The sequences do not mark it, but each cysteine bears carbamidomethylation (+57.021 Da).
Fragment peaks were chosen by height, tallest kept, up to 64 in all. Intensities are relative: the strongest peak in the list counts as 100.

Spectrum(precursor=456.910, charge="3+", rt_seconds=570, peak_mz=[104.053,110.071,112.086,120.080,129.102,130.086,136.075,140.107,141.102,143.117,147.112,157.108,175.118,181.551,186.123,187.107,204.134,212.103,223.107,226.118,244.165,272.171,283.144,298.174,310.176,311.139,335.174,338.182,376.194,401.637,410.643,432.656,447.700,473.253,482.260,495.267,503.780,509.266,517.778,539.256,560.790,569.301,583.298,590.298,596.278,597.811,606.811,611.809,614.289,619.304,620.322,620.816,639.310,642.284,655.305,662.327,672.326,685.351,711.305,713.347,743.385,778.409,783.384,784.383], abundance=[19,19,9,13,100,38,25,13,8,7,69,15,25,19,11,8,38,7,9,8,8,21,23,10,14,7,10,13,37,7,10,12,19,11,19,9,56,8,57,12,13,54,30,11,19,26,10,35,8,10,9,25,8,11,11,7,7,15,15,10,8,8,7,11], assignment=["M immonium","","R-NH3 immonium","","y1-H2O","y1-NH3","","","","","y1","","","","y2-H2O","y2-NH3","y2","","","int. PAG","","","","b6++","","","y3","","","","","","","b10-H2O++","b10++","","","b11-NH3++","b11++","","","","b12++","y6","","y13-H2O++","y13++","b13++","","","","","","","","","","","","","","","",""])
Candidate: RPAGGRPSPSAMGK 99%
Modified residues: none
Elemental formula: C56H97N21O17S
Intensity explained: 44%
Bond coverage: 7 of 13
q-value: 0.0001
Protein match: La-related protein 4B (LARP4B, Q92615)
Protein positions: 711-724
Taxon: Homo sapiens
Residues whose order the peaks leave open: P2-R6, P7-S8, P9-S10

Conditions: Species listed for the study: Escherichia coli and Homo sapiens. Conditions of this sample: strain: A549; material: cells; treatment: 4% formaldehyde fixation; dose: 1 mM labeling reagent; time: 30 min labeling; medium: Ham's F-12K with 10% FBS. Protease for the digest: trypsin. These are HCD spectra acquired on Orbitrap Eclipse.